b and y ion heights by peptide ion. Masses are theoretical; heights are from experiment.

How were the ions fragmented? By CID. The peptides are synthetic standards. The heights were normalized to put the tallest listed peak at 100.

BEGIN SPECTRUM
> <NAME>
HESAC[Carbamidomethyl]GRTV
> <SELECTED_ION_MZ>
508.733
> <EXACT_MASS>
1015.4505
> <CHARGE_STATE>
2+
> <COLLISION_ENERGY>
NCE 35
267.109, 49.0 <b2>; 354.141, 4.0 <b3>; 399.669, 8.0 <b7++>; 425.178, 3.0 <b4>; 432.257, 7.0 <y4>; 450.193, 8.0 <b8++>; 585.209, 3.0 <b5>; 592.287, 8.0 <y5>; 663.324, 14.0 <y6>; 750.356, 100.0 <y7>
879.399, 30.0 <y8>
END SPECTRUM

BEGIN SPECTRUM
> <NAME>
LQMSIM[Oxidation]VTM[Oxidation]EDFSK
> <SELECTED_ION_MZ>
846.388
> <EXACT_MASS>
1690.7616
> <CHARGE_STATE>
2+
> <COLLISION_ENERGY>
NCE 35
242.150, 4.9 <b2>; 373.190, 8.6 <b3>; 381.213, 9.9 <y3>; 460.222, 12.3 <b4>; 486.721, 1.2 <y8++>; 496.240, 13.6 <y4>; 560.238, 3.7 <y9++>; 573.307, 8.6 <b5>; 616.781, 11.1 <y10++>; 625.283, 19.8 <y5>
660.297, 13.6 <y11++>; 720.342, 9.9 <b6>; 725.817, 59.3 <y12++>; 772.318, 29.6 <y6>; 789.846, 21.0 <y13++>; 819.410, 34.6 <b7>; 873.366, 81.5 <y7>; 920.458, 9.9 <b8>; 972.434, 46.9 <y8>; 1067.493, 7.4 <b9>
1119.470, 100.0 <y9>; 1196.536, 7.4 <b10>; 1232.554, 39.5 <y10>; 1311.563, 9.9 <b11>; 1319.586, 51.9 <y11>; 1450.626, 62.9 <y12>; 1458.631, 9.9 <b12>; 1545.663, 4.9 <b13>
END SPECTRUM

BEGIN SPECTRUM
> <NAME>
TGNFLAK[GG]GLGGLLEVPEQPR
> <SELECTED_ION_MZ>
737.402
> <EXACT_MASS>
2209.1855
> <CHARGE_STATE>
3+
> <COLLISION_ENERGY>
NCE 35
272.172, 3.0 <y2>; 273.119, 1.0 <b3>; 313.666, 8.0 <y5++>; 363.201, 2.0 <y6++>; 400.230, 2.0 <y3>; 420.188, 3.0 <b4>; 484.264, 4.0 <y8++>; 529.273, 2.0 <y4>; 533.272, 7.0 <b5>; 569.317, 6.0 <y10++>
597.828, 2.0 <y11++>; 604.309, 5.0 <b6>; 622.343, 4.0 <b12++>; 626.326, 100.0 <y5>; 654.370, 2.0 <y12++>; 678.885, 8.0 <b13++>; 682.880, 3.0 <y13++>; 725.394, 22.0 <y6>; 743.407, 4.0 <b14++>; 792.941, 18.0 <b15++>
803.949, 3.0 <y14++>; 839.468, 9.0 <y15++>; 846.447, 9.0 <b7>; 854.437, 28.0 <y7>; 896.010, 3.0 <y16++>; 903.468, 2.0 <b8>; 905.989, 1.0 <b17++>; 967.521, 11.0 <y8>; 970.018, 9.0 <b18++>; 1016.552, 5.0 <b9>
1018.544, 1.0 <b19++>; 1073.574, 3.0 <b10>; 1243.679, 3.0 <b12>; 1584.874, 2.0 <b15>
END SPECTRUM

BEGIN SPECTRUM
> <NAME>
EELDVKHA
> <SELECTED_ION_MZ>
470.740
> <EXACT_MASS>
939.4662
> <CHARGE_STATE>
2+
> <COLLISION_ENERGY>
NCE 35
227.114, 46.4 <y2>; 259.092, 36.9 <b2>; 285.156, 7.1 <y5++>; 341.698, 57.1 <y6++>; 355.209, 57.1 <y3>; 357.687, 2.4 <b6++>; 372.177, 8.3 <b3>; 406.219, 42.8 <y7++>; 426.217, 100.0 <b7++>; 454.277, 89.3 <y4>
487.203, 7.1 <b4>; 569.304, 59.5 <y5>; 586.272, 8.3 <b5>; 682.388, 85.7 <y6>; 714.367, 3.6 <b6>; 811.431, 2.4 <y7>; 851.426, 2.4 <b7>
END SPECTRUM

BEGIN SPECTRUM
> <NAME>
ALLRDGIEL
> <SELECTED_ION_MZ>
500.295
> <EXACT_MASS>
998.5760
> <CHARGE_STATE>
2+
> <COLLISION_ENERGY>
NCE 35
185.128, 10.0 <b2>; 227.660, 11.0 <b4++>; 261.145, 19.0 <y2>; 298.213, 6.0 <b3>; 370.227, 7.0 <b7++>; 374.229, 2.0 <y3>; 408.235, 7.0 <y7++>; 434.748, 100.0 <b8++>; 454.314, 13.0 <b4>; 464.777, 3.0 <y8++>
546.277, 6.0 <y5>; 569.341, 4.0 <b5>; 626.362, 7.0 <b6>; 702.378, 16.0 <y6>; 739.446, 80.0 <b7>; 815.462, 33.0 <y7>; 868.489, 60.0 <b8>
END SPECTRUM

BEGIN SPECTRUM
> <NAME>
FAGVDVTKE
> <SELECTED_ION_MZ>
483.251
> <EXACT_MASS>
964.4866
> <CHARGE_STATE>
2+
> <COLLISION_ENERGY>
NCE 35
148.060, 6.0 <y1>; 219.113, 32.0 <b2>; 276.134, 15.0 <b3>; 374.198, 2.0 <y7++>; 375.203, 18.0 <b4>; 377.203, 12.0 <y3>; 409.716, 6.0 <y8++>; 476.271, 10.0 <y4>; 490.230, 4.0 <b5>; 589.298, 8.0 <b6>
591.298, 53.0 <y5>; 690.346, 13.0 <b7>; 747.388, 100.0 <y7>; 818.425, 31.0 <y8>
END SPECTRUM

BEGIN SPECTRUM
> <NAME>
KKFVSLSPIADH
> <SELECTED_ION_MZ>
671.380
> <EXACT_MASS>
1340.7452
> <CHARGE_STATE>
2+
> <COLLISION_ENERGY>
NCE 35
257.197, 8.0 <b2>; 271.104, 7.0 <y2>; 342.141, 8.0 <y3>; 395.745, 3.0 <b7++>; 404.266, 4.0 <b3>; 444.271, 2.0 <b8++>; 455.225, 5.0 <y4>; 469.751, 3.0 <y9++>; 500.813, 6.0 <b9++>; 503.334, 16.0 <b4>
536.332, 2.0 <b10++>; 543.285, 3.0 <y10++>; 552.278, 24.0 <y5>; 590.366, 8.0 <b5>; 593.845, 12.0 <b11++>; 607.332, 100.0 <y11++>; 639.310, 48.0 <y6>; 703.450, 19.0 <b6>; 752.394, 11.0 <y7>; 790.482, 16.0 <b7>
839.426, 39.0 <y8>; 887.535, 2.0 <b8>; 938.494, 20.0 <y9>; 1000.619, 13.0 <b9>; 1071.656, 12.0 <b10>; 1085.563, 43.0 <y10>; 1186.683, 55.0 <b11>; 1213.658, 4.0 <y11>
END SPECTRUM

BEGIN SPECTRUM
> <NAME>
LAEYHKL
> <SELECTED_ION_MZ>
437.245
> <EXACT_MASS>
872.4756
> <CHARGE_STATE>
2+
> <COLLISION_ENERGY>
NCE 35
132.102, 2.0 <y1>; 185.128, 47.0 <b2>; 260.197, 19.0 <y2>; 314.171, 11.0 <b3>; 345.184, 24.0 <y5++>; 371.698, 20.0 <b6++>; 380.703, 97.0 <y6++>; 397.256, 17.0 <y3>; 477.234, 2.0 <b4>; 560.319, 39.0 <y4>
614.293, 14.0 <b5>; 689.362, 100.0 <y5>; 742.388, 12.0 <b6>; 760.399, 52.0 <y6>
END SPECTRUM